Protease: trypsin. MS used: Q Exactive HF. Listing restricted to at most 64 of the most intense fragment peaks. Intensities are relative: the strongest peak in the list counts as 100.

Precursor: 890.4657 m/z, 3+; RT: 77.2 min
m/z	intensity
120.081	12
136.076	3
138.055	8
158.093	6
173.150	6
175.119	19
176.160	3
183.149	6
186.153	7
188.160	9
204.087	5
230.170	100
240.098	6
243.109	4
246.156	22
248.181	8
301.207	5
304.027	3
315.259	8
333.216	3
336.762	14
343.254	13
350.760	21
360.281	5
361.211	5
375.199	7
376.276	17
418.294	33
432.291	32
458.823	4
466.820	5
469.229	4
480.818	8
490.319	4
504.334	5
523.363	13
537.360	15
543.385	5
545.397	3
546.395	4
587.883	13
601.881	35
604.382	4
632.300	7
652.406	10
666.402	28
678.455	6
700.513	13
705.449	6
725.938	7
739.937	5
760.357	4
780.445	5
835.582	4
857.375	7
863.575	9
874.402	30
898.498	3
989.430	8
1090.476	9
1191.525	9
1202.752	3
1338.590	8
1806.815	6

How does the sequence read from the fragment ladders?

Precursor: m/z 890.4657; charge: 3+; neutral mass: 2668.375 Da.

y ladder (C-terminus first), start = water + proton (19.018):
y1 175.119: +156.101 = R
y2 246.156: +71.037 = A
y3 375.199: +129.043 = E
y5 632.300: +257.101 = a gap (could be A + W, or C(+57.02) + P, or E + Q, in either order)
y6 760.357: +128.057 = Q
y7 874.402: +114.045 = N
y8 989.430: +115.028 = D
y9 1090.476: +101.046 = T
y10 1191.525: +101.049 = T
y11 1338.590: +147.065 = F
y(n) 1806.815: +468.225 = an unassigned stretch
Intact peptide (MH+) less the final y ion: 862.57 = an unassigned stretch

b series, read from the N-terminus, beginning at a proton (1.007):
b1 343.254: +342.247 = L/I with the terminal +229.16
b2 700.513: +357.259 = K(+229.16)
b3 863.575: +163.062 = Y
b(n) 1202.752: +339.177 = an unassigned stretch

Joining the ladders at b 1202.752 and y 1338.590: 129.05 = E

Partial sequence: (tmt)-LK(tmt)Y<339.177>EFTTDNQ<257.101>EAR. Any L could be I.

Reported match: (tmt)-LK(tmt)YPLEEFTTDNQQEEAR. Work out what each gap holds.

PLE weighs 339.179, for the gap of 339.177.
QE weighs 257.101, for the gap of 257.101.
Total: 2668.375 Da calculated, 2668.375 Da from the precursor.

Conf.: very strong
Peak annotations: 230.17: intact tag, 601.88: b6++, 432.29: b3++, 874.40: y7, 666.40: b7++, 246.16: y2, 350.76: b2++, 175.12: y1, 537.36: b5++, 700.51: b2, 343.25: b1, 120.08: immonium F, 1090.48: y9, 863.58: b3, 1191.53: y10, 1338.59: y11, 989.43: y8, 315.26: a1, 480.82: b4++, 857.38: y7-NH3, 375.20: y3, 632.30: y5, 1806.82: y15, 158.09: y1-NH3, 739.94: b8++, 835.58: a3, 243.11: int NQ, 469.23: int PLEE, 760.36: y6, 898.50: b11++, 1202.75: b6, 136.08: immonium Y